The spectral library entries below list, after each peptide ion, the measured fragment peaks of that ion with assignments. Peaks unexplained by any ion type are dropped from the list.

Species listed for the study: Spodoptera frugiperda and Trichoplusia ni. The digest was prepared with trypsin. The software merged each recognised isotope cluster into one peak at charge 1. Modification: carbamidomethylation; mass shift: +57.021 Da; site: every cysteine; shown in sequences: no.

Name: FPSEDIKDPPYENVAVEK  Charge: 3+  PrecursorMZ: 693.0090
'120.0810': 69 (imm F),
'129.1024': 42 (y1-H2O),
'130.0864': 13 (y1-NH3),
'136.0758': 9 (imm Y),
'147.1128': 22 (y1),
'157.0973': 9 (int. PS-CO),
'167.0816': 5 (int. PS-H2O),
'185.0921': 16 (int. PS),
'213.0870': 4 (int. DP),
'217.0817': 5 (int. SE),
'217.1336': 23 (a2),
'245.1287': 14 (b2),
'258.1450': 20 (y2-H2O),
'276.1556': 15 (y2),
'296.1234': 5 (int. PSE-H2O),
'314.1371': 4 (int. PSE),
'332.1089': 21 (int. SED),
'357.2142': 5 (y3-H2O),
'375.2253': 9 (y3),
'429.1620': 22 (int. PSED),
'445.1948': 5 (int. SEDI),
'446.2611': 13 (y4),
'472.2415': 5 (int. DIKD),
'487.2203': 5 (int. PPYE),
'542.2468': 8 (int. PSEDI),
'576.2285': 8 (b5),
'659.3746': 9 (y6),
'674.3165': 5 (int. PYENVA),
'700.3296': 9 (int. PPYENV),
'788.4141': 12 (y7),
'914.4266': 6 (b8-H2O),
'932.4387': 7 (b8),
'951.4781': 13 (y8),
'1048.5312': 36 (y9),
'1127.5660': 5 (y10-H2O),
'1145.5841': 100 (y10),
'1260.6096': 9 (y11),
'1388.7024': 6 (y12),
'1532.6982': 11 (b13),
'1832.8899': 7 (y16),
'1929.9410': 7 (y17)
Reliability: very high

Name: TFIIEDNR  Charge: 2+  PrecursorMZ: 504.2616
'112.0873': 2 (imm R-NH3),
'120.0810': 29 (imm F),
'158.0927': 5 (y1-NH3),
'175.1191': 13 (y1),
'199.1805': 9 (int. II-CO),
'215.1391': 3 (int. IE-CO),
'221.1285': 100 (a2),
'227.1753': 3 (int. II),
'243.1337': 2 (int. IE),
'249.1235': 40 (b2),
'272.1355': 8 (y2-NH3),
'289.1619': 50 (y2),
'362.2071': 3 (b3),
'387.1598': 2 (y3-NH3),
'404.1889': 8 (y3),
'516.2059': 2 (y4-NH3),
'533.2314': 17 (y4),
'629.2876': 2 (y5-NH3),
'646.3154': 40 (y5),
'742.3715': 2 (y6-NH3),
'759.3993': 42 (y6),
'906.4692': 2 (y7)
Reliability: very high

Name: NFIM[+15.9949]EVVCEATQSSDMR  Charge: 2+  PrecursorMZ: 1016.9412
'120.0809': 14 (imm F),
'175.1190': 26 (y1),
'201.1233': 15 (int. EV-CO),
'229.1183': 19 (int. EV),
'234.1237': 63 (a2),
'259.0746': 6 (int. M[+15.9949]E-H2O),
'261.1270': 18 (int. IM[+15.9949]),
'262.1183': 55 (b2),
'277.0852': 30 (int. M[+15.9949]E),
'306.1590': 100 (y2),
'357.1917': 8 (b3-H2O),
'358.1779': 7 (b3-NH3),
'375.2024': 46 (b3),
'376.1532': 29 (int. M[+15.9949]EV),
'390.1693': 21 (int. IM[+15.9949]E),
'421.1864': 5 (y3),
'475.2198': 7 (int. M[+15.9949]EVV),
'489.2372': 8 (int. IM[+15.9949]EV),
'508.2198': 7 (y4),
'522.2380': 12 (b4),
'595.2496': 19 (y5),
'634.2536': 5 (b5-NH3),
'651.2797': 13 (b5),
'686.3519': 5 (b6-CH4SO),
'723.3053': 9 (y6),
'750.3502': 8 (b6),
'824.3552': 20 (y7),
'895.3928': 27 (y8),
'1024.4358': 18 (y9),
'1167.4445': 6 (y10-NH3),
'1184.4662': 62 (y10),
'1283.5348': 67 (y11),
'1382.6024': 23 (y12),
'1511.6456': 20 (y13),
'1594.6840': 16 (b14-H2O),
'1658.6815': 5 (y14),
'1707.7639': 5 (y15-CH4SO)
Reliability: very high

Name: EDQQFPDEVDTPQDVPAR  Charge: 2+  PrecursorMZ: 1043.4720
'120.0810': 8 (imm F),
'175.1190': 14 (y1),
'213.0871': 6 (int. PD),
'216.0981': 5 (int. DQ-CO),
'227.0661': 10 (b2-H2O),
'244.0928': 10 (int. DQ),
'245.0752': 3 (b2),
'248.1392': 3 (int. QF-CO),
'257.1249': 13 (int. QQ),
'276.1339': 3 (int. QF),
'314.1361': 3 (int. DTP),
'326.1819': 3 (y3-NH3),
'342.1305': 10 (int. PDE),
'343.2085': 48 (y3),
'355.1243': 31 (b3-H2O),
'372.1515': 15 (int. DQQ),
'373.1387': 14 (b3),
'441.1998': 5 (int. PDEV),
'442.2774': 45 (y4),
'483.1813': 17 (b4-H2O),
'501.1920': 15 (b4),
'556.2239': 6 (int. PDEVD),
'557.3051': 3 (y5),
'630.2493': 15 (b5-H2O),
'648.2625': 7 (b5),
'657.2705': 3 (int. PDEVDT),
'782.4154': 32 (y7),
'883.4629': 41 (y8),
'998.4912': 20 (y9),
'1097.5573': 10 (y10),
'1208.5909': 3 (y11-H2O),
'1226.6017': 13 (y11),
'1341.6309': 7 (y12),
'1420.6632': 5 (y13-H2O),
'1438.6804': 100 (y13),
'1585.7473': 14 (y14)
Reliability: very high